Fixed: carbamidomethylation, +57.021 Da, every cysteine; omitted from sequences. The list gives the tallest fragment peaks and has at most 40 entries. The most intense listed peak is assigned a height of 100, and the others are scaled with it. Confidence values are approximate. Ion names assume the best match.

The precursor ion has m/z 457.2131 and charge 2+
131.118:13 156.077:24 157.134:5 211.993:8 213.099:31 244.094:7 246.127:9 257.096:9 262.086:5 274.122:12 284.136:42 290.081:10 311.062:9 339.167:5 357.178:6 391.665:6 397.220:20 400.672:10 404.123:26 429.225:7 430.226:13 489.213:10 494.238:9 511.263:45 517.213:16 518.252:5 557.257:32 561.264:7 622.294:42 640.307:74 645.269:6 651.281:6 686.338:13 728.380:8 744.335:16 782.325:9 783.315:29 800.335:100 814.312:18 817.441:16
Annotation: 156.077 = y1, 213.099 = y2, 284.136 = y3, 397.220 = y4, 511.263 = y5, 640.307 = y6, 800.335 = y7, 400.672 = y7++, 274.122 = b2, 517.213 = b4, 494.238 = y5-NH3, 622.294 = y6-H2O, 782.325 = y7-H2O, 783.315 = y7-NH3, 391.665 = y7-H2O++, 246.127 = a2, 489.213 = a4, 244.094 = internal EN, 262.086 = internal CE-CO, 290.081 = internal CE, 339.167 = internal ENI-H2O, 357.178 = internal ENI, 404.123 = internal CEN
Best match: LCENIAGH - 0.99
Error: -0.8 ppm; Bond coverage: 7 of 7; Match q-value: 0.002; Neutral mass: 912.412 Da; Residues the ladder does not order: none

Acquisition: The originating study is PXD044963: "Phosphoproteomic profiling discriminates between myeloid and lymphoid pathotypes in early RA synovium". Organism of origin: Homo sapiens. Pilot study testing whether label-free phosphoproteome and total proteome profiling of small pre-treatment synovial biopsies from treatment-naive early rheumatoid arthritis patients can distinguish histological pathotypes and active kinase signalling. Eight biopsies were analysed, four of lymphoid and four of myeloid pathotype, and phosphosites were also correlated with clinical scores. Proteins were proteolysed with trypsin. Source instrument: Q Exactive.